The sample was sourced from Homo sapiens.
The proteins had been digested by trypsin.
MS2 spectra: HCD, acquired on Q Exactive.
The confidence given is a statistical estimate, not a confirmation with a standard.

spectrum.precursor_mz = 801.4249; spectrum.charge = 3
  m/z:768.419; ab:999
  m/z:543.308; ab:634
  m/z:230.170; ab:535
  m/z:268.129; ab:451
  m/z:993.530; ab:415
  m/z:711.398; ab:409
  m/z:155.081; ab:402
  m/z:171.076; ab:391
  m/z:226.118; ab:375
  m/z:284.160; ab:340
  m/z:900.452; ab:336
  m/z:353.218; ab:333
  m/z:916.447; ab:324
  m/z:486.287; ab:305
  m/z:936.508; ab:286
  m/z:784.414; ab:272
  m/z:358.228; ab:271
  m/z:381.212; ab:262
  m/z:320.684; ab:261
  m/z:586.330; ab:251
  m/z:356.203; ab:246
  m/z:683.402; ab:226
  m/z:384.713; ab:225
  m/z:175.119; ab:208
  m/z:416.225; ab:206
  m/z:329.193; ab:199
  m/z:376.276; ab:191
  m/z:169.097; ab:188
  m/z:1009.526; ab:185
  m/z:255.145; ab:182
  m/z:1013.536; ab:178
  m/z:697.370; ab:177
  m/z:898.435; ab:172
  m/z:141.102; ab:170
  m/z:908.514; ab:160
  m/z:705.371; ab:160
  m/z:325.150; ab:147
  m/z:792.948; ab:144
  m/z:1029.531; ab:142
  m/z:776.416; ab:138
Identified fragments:
- internal PA-CO, 141.102
- internal GP, 155.081
- internal PA, 169.097
- internal GP[Oxidation], 171.076
- y1, 175.119
- internal GPA, 226.118
- tag ion, 230.170
- y2-NH3, 255.145
- internal P[Oxidation]GL, 284.160
- y3, 329.193
- b2, 358.228
- y4, 416.225
- b3, 486.287
- b4, 543.308
- y6, 586.330
- a6, 683.402
- y14++, 705.371
- b6, 711.398
- b7, 768.419
- y9, 900.452
- a9, 908.514
- b9, 936.508
- b10, 993.530
- y10, 1013.536
Interpretation: [TMT6plex]-GAQGPAGPAGP[Oxidation]P[Oxidation]GLIGEQGISGPR (favoured, 65%)
Measured neutral mass: 2401.253 Da